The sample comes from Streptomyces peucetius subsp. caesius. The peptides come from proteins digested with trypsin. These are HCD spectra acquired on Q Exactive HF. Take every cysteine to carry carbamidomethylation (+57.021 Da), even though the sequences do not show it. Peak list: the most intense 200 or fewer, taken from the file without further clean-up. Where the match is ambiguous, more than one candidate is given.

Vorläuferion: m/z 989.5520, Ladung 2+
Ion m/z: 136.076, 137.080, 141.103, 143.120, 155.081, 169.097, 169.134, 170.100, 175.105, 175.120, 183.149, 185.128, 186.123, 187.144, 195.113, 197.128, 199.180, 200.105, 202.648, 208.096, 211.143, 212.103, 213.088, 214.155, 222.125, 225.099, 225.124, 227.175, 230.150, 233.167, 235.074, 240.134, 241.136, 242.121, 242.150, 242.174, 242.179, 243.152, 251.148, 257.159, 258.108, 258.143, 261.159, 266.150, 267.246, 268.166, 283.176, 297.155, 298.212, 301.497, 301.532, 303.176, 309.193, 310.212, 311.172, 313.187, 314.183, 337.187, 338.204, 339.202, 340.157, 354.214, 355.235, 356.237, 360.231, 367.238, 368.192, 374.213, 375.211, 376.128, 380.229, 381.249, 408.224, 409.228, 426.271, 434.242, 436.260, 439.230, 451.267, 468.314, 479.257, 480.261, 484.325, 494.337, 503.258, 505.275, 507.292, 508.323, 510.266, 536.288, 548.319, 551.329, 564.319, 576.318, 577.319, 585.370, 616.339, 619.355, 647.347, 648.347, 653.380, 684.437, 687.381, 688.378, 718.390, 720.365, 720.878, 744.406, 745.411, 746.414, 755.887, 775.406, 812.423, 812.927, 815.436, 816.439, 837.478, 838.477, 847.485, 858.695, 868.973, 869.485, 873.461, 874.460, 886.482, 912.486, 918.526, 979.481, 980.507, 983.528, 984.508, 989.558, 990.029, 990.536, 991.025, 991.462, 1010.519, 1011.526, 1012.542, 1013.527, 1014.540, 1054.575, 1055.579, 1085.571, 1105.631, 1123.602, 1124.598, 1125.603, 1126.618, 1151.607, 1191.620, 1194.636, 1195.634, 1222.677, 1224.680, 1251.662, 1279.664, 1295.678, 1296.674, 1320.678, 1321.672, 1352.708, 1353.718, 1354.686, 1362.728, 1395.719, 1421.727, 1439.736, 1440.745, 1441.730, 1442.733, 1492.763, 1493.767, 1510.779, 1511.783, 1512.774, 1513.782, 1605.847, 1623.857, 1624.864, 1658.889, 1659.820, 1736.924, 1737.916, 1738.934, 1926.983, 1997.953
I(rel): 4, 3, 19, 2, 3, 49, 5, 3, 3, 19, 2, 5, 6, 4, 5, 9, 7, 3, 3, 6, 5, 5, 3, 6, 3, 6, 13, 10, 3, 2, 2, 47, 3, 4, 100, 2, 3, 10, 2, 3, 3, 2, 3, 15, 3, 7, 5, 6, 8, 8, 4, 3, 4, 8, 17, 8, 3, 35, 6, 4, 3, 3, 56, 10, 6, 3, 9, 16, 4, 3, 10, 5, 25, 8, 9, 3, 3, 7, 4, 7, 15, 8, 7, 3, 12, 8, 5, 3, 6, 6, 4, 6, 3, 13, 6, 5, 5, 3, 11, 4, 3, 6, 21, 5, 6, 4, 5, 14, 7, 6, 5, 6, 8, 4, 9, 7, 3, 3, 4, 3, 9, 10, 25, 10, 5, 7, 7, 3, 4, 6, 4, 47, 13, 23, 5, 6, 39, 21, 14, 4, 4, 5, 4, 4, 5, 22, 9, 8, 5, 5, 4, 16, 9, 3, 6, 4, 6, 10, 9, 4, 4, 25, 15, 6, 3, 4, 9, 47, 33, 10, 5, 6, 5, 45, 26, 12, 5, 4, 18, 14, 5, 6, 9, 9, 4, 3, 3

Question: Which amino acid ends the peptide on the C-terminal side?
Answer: That is arginine (R).

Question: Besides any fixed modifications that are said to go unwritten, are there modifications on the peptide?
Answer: The answer is no.

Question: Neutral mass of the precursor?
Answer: Take the m/z, subtract 1.00728, multiply what remains by 2, and you get 1977.089 Da.

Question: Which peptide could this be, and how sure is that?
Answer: LQLLASGTAIHWALEAQR (0.99)

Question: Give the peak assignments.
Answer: b2 = 242.150 | b3 = 355.235 | y13 = 1439.736 | y14 = 1510.779 | y8 = 1010.519 | y13 isotope = 1440.745 | y14 isotope = 1511.783 | y7 = 873.461 | y12 = 1352.708 | y9 = 1123.602 | y6 = 687.381 | y8 isotope = 1011.526 | y1 = 175.120 | y15 = 1623.857 | y3 = 374.213 | y10 = 1194.636 | y12 isotope = 1353.718 | y15 isotope = 1624.864 | b2-NH3 = 225.124 | y4 = 503.258 | y14 2nd isotope = 1512.774 | b3 isotope = 356.237 | y7 isotope = 874.460 | b2 isotope = 243.152 | y11 = 1295.678 | LL internal = 227.175 | y9 isotope = 1124.598 | QLLA internal = 426.271 | y10 isotope = 1195.634 | y16 isotope = 1737.916 | y11 isotope = 1296.674 | y16 = 1736.924 | y13-H2O = 1421.727 | y16++ = 868.973 | y9 2nd isotope = 1125.603 | LLA internal = 298.212 | y15++ = 812.423 | LL-CO internal = 199.180 | b4 = 468.314 | y14-H2O = 1492.763 | b3-NH3 = 338.204 | a2 = 214.155 | b11 = 1105.631 | b16-NH3 = 1658.889 | y14-H2O isotope = 1493.767 | y5 = 616.339 | y14 3rd isotope = 1513.782 | y14++ = 755.887 | LA internal = 185.128 | y15-H2O = 1605.847 | y16 2nd isotope = 1738.934 | y13++ = 720.365 | y15++ isotope = 812.927 | b13 = 1362.728 | b9-H2O = 837.478 | y2 = 303.176 | b9-H2O isotope = 838.477 | IH internal = 251.148

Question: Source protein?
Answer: Pyruvate dehydrogenase E1 component (aceE, A0ABY6I4F2), residues 741 to 758.

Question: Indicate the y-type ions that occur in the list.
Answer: y1, y2, y3, y4, y5, y6, y7, y8, y9, y10, y11, y12, y13, y14, y15 and y16.